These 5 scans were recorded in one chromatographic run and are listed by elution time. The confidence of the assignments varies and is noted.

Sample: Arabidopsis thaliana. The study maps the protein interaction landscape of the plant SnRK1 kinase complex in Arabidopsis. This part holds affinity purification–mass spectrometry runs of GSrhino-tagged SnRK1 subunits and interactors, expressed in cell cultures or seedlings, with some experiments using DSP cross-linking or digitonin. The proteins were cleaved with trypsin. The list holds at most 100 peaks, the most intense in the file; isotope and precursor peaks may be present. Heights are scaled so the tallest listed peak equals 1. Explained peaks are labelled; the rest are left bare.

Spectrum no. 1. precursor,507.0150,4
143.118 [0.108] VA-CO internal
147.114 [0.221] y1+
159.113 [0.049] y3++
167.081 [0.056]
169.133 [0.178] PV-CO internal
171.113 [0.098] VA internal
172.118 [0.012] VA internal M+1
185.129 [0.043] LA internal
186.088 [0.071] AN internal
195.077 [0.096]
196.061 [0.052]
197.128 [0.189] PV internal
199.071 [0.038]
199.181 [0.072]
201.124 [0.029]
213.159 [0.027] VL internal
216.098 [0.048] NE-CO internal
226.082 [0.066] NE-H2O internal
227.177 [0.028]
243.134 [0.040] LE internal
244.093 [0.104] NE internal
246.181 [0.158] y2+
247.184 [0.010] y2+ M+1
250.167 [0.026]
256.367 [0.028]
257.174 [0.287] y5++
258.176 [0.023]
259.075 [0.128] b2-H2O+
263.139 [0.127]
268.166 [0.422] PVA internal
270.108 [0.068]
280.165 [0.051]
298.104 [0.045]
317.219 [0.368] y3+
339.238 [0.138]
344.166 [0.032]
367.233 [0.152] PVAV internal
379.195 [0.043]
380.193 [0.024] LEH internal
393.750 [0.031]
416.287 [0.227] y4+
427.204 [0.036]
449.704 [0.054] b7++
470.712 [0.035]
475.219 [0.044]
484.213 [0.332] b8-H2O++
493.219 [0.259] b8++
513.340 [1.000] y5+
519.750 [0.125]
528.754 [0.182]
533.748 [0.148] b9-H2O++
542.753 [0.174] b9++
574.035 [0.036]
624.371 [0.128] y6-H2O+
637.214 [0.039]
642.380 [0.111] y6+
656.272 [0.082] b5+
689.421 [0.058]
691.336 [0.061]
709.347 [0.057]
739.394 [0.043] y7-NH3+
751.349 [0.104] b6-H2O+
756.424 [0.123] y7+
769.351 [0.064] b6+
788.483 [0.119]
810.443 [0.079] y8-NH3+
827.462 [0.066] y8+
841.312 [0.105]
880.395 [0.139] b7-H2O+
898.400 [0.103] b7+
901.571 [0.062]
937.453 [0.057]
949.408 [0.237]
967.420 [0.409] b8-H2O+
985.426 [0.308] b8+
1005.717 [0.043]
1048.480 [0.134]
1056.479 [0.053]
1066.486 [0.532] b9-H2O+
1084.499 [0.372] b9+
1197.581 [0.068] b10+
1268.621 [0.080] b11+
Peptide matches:
* EM[Oxidation]LEHLESVLANEPVAVK selected as M+1 | very strong, 99%
Bond coverage: 13 of 17

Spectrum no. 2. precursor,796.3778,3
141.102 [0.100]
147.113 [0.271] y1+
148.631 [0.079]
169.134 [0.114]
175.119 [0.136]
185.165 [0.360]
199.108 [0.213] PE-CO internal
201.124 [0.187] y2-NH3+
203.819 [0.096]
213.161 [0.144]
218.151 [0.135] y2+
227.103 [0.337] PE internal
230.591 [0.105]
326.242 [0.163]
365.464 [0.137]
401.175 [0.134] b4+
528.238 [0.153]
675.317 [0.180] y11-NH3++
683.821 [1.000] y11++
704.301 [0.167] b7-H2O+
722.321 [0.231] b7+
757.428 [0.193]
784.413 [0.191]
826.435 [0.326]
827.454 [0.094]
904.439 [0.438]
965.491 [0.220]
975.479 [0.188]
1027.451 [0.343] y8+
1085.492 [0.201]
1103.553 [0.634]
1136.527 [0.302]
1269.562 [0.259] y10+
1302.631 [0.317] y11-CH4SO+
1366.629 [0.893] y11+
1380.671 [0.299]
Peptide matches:
* GSQQYSALSVPELTQQM[Oxidation]W[Trp->Kynurenin]DAK | very weak, 35%
* none of these | moderate, 65%

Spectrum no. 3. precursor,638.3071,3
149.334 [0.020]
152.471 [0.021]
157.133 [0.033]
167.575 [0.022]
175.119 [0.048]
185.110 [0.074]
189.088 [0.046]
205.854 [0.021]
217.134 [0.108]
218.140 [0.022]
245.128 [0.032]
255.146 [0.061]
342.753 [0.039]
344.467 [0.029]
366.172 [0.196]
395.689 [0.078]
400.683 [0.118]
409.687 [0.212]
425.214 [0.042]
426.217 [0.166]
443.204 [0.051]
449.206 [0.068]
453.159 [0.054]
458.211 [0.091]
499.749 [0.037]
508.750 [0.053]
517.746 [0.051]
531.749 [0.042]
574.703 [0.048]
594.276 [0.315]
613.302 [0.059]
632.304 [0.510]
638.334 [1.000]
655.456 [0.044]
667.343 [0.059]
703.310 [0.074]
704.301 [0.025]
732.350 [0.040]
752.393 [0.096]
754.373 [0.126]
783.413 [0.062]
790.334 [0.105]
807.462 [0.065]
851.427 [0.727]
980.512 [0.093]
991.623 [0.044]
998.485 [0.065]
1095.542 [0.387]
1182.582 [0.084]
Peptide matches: unassigned

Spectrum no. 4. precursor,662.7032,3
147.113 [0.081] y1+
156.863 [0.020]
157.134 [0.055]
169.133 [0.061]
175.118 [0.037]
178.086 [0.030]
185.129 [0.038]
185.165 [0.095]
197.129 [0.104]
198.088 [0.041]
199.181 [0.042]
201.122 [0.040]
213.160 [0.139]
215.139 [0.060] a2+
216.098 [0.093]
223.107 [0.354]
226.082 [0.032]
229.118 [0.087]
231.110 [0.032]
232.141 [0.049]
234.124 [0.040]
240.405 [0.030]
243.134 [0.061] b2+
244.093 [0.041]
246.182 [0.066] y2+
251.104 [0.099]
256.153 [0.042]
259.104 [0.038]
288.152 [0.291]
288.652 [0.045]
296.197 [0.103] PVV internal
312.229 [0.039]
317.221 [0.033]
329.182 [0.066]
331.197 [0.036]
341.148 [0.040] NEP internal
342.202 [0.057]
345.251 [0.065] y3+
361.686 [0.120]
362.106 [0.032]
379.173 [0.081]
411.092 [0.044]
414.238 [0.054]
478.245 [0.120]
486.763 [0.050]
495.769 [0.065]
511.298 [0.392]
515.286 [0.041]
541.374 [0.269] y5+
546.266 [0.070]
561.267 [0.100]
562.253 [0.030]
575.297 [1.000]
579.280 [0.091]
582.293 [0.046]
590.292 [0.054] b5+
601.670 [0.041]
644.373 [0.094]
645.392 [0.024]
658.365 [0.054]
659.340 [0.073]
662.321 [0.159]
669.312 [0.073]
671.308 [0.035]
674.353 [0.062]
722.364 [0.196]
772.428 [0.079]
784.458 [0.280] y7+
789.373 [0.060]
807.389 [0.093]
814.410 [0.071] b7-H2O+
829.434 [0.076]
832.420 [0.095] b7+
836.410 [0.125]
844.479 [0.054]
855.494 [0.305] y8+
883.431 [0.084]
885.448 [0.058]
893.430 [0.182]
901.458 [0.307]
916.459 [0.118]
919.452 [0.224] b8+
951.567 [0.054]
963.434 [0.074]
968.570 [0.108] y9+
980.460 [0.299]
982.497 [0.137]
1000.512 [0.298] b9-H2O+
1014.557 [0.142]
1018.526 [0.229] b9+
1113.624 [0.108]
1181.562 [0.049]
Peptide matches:
* ELLD[Dehydrated]HLESVLANEPVVVK | weak, 60%
* ELLDHLE[Dehydrated]SVLANEPVVVK | very weak, 20%
* none of these | very weak, 20%
These differ only in where the modification sits.

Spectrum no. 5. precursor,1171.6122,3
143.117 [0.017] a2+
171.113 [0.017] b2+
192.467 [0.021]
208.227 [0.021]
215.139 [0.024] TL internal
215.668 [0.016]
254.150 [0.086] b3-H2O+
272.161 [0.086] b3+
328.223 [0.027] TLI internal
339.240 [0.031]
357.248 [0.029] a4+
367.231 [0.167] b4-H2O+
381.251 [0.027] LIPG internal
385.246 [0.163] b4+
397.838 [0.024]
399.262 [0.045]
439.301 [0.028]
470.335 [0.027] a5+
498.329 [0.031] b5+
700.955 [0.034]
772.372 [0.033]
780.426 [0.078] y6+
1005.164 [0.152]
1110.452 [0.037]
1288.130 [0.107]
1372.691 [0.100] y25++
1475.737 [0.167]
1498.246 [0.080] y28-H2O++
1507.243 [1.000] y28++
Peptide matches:
* AVTLIPGDGIGPLVTNAVEQVMEAM[Oxidation]HAPIFFEK selected as M+2 | very weak, 30%
* AVTLIPGDGIGPLVTNAVEQVM[Oxidation]EAMHAPIFFEK selected as M+2 | very weak, 25%
* none of these | weak, 45%
These differ only in where the modification sits.